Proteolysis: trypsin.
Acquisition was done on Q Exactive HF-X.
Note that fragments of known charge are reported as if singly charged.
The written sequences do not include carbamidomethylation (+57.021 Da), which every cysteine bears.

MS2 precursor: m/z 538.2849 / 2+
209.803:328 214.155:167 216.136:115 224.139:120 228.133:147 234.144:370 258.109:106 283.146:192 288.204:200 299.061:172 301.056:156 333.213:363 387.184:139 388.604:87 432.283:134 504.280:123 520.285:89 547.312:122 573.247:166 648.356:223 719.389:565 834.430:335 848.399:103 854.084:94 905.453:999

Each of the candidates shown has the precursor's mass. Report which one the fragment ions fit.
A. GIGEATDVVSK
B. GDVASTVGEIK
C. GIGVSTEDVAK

Option A: GIGEATDVVSK.

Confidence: confident, 99%
Matched peaks: y2-H2O = 216.14, b3 = 228.13, y2 = 234.14, int GEA = 258.11, y3 = 333.21, int ATDV = 387.18, y4 = 432.28, y5 = 547.31, y6 = 648.36, y7 = 719.39, y9 = 905.45